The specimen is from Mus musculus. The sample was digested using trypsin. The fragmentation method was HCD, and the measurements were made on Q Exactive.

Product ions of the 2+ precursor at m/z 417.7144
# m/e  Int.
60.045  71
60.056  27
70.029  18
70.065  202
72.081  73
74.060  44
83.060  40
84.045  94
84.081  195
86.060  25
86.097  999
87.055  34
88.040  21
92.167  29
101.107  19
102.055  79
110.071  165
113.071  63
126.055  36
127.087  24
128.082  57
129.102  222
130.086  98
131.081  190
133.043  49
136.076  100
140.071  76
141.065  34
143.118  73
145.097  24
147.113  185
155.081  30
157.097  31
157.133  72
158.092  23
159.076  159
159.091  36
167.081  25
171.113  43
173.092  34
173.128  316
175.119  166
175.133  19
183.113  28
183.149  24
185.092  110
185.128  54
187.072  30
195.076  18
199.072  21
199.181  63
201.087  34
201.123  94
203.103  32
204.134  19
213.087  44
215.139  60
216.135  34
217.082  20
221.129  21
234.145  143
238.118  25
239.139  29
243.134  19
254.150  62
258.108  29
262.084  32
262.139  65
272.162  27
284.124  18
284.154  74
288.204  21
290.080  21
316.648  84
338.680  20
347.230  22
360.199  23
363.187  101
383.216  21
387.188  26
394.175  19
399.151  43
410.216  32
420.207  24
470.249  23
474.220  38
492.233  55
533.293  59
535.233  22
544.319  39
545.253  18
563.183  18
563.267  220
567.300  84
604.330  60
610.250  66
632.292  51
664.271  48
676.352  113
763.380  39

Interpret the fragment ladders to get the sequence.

Given a precursor m/z of 417.7144 and a charge of 2+, the neutral mass equals 833.414 Da.

y ladder from the C-terminus, baseline water + proton = 19.018:
y1 147.113: +128.095 = K
y2 262.139: +115.026 = D
y3 363.187: +101.048 = T
y4 492.233: +129.046 = E
y5 563.267: +71.034 = A
y6 676.352: +113.085 = L/I
y7 763.380: +87.028 = S
From: last y ion; to: whole peptide (MH+); difference: 71.04 = A

b-ion ladder, read starting at the N-terminus, from a single proton (1.007):
b2 159.076: +158.069 = a gap that fits A + S, or G + T (order open)
b3 272.162: +113.086 = L/I

Match: ASLAETDK, calculated mass 833.413 Da. The masses do not tell L from I, so that choice is not read from the ladders.

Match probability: 99%
Peaks accounted for: imm(S) at 60.045, imm(T) at 74.060, imm(E-H2O) at 84.045, imm(K-NH3) at 84.081, imm(L/I) at 86.097, imm(D) at 88.040, imm(K) at 101.107, imm(E) at 102.055, y1-H2O at 129.102, y1-NH3 at 130.086, a2 at 131.081, b2-H2O at 141.065, y1 at 147.113, b2 at 159.076, b3-H2O at 254.150, y2 at 262.139, b3 at 272.162, y6++ at 338.680, y3 at 363.187, y4-H2O at 474.220, y4 at 492.233, y5-H2O at 545.253, y5 at 563.267, y6 at 676.352, y7 at 763.380